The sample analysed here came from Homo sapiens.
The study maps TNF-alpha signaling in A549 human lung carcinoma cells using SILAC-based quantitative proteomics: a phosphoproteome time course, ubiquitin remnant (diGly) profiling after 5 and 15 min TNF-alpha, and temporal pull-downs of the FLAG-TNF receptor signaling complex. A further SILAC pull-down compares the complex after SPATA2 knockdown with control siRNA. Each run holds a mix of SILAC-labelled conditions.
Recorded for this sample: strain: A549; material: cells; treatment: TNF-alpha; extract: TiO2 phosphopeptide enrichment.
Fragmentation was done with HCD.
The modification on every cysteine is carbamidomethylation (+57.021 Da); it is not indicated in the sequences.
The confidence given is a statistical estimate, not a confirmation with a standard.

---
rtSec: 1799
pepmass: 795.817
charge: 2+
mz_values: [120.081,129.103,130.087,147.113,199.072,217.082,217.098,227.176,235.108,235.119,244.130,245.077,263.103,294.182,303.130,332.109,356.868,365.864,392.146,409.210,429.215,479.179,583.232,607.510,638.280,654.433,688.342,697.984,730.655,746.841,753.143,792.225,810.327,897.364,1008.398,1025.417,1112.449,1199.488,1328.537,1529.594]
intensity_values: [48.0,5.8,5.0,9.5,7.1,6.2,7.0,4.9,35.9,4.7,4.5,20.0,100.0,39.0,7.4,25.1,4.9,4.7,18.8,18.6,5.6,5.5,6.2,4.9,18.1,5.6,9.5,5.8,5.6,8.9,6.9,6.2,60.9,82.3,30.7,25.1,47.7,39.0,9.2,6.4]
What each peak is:
147.113,y1
294.182,y2
409.210,y3
638.280,y5
810.327,y7
897.364,y8
1025.417,y9
1112.449,y10
1199.488,y11
1328.537,y12
263.103,b2
392.146,b3
479.179,b4
129.103,y1-H2O
130.087,y1-NH3
1008.398,y9-NH3
235.108,a2
199.072,internal ES-H2O
217.082,internal ES
245.077,internal DE
303.130,internal SSQ
332.109,internal DES
120.081,imm(F)
Hits:
  FDESSQSGDNDDFK, secure
Share of listed intensity explained: 87%
From protein: Mediator of RNA polymerase II transcription subunit 1 (MED1, Q15648)
Position in protein: 883-896
Observed mass: 1589.619 Da
Order taken from the database: F1-D2, G8-D9, N10-D11